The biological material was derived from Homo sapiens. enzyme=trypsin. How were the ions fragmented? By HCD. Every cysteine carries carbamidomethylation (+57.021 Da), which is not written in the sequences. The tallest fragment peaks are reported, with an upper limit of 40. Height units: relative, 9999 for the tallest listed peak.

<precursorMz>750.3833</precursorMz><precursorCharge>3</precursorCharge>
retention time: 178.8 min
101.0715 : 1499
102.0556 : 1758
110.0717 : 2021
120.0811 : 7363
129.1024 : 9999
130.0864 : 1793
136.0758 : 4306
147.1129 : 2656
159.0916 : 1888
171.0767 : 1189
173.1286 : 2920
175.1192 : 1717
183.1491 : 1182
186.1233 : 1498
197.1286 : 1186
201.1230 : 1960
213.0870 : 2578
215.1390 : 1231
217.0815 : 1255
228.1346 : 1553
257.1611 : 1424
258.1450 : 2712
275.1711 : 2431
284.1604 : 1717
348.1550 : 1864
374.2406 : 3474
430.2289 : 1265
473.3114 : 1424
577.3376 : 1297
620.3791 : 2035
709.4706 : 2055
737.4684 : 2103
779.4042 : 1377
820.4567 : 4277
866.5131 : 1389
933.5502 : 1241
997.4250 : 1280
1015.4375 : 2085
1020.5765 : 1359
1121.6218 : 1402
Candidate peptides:
1. FGKYSTDESITSLAEFVVQK (prob. 0.99)
Elemental formula: C102H157N23O34; Calculated monoisotopic mass: 2248.1263 Da; Protein match: DnaJ homolog subfamily C member 13 (DNAJC13, O75165); Position in protein: 223-242; Organism: Homo sapiens
Ion assignments:
* 101.0715 = imm(Q)
* 102.0556 = imm(E)
* 120.0811 = imm(F)
* 129.1024 = y1-H2O
* 130.0864 = y1-NH3
* 136.0758 = imm(Y)
* 147.1129 = y1
* 173.1286 = SI-CO internal
* 186.1233 = GK internal
* 197.1286 = IT-H2O internal
* 201.1230 = SI internal
* 215.1390 = IT internal
* 217.0815 = TD internal
* 228.1346 = VQ internal
* 257.1611 = y2-H2O
* 258.1450 = y2-NH3
* 275.1711 = y2
* 348.1550 = AEF internal
* 374.2406 = y3
* 473.3114 = y4
* 620.3791 = y5
* 820.4567 = y7
* 933.5502 = y8
* 997.4250 = b9-H2O
* 1015.4375 = b9
* 1020.5765 = y9
* 1121.6218 = y10